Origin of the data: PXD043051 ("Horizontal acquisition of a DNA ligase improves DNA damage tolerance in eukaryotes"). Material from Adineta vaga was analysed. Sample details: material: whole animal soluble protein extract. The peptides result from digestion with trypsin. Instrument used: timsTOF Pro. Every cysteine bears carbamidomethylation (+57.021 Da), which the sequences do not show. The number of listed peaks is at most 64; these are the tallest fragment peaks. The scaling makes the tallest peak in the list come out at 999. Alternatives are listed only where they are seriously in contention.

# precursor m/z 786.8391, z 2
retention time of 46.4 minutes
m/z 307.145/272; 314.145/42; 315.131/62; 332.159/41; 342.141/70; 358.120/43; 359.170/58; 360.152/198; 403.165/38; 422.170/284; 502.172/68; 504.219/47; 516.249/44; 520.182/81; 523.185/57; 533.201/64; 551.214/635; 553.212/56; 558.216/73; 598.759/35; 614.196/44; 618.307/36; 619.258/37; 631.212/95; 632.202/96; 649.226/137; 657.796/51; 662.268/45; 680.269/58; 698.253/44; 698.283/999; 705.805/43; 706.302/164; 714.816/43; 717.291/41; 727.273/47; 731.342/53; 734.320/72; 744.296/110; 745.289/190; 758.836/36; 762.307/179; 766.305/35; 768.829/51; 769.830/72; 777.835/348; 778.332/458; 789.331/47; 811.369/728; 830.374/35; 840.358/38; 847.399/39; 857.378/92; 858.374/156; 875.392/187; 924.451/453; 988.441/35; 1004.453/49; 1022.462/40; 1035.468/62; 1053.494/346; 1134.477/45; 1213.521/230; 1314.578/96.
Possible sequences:
  GSNTCELLFEDCK | 0.99
Elemental formula: C64H101N17O25S2; Calculated mass: 1571.6596 Da; Matched intensity: 87%; Bonds covered: 10 of 12; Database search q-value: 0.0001; Measured neutral mass: 1571.664 Da; Order taken from the database: G1-S2, C12-K13
Assignments: 307.145: y_2, 422.170: y_3, 551.214: y_4, 698.283: y_5, 811.369: y_6, 924.451: y_7, 1053.494: y_8, 1213.521: y_9, 1314.578: y_10, 657.796: y_10 2+, 714.816: y_11 2+, 360.152: b_4, 520.182: b_5, 649.226: b_6, 762.307: b_7, 875.392: b_8, 1022.462: b_9, 533.201: y_4-H2O, 680.269: y_5-H2O, 1035.468: y_8-H2O, 598.759: y_9-NH3 2+, 705.805: y_11-H2O 2+, 706.302: y_11-NH3 2+, 342.141: b_4-H2O, 502.172: b_5-H2O, 631.212: b_6-H2O, 632.202: b_6-NH3, 744.296: b_7-H2O, 745.289: b_7-NH3, 857.378: b_8-H2O, 858.374: b_8-NH3, 1004.453: b_9-H2O, 1134.477: b_10-NH3, 332.159: a_4, 734.320: a_7, 847.399: a_8, 777.835: precursor-H2O 2+, 778.332: precursor-NH3 2+, 403.165: int CEL, 516.249: int CELL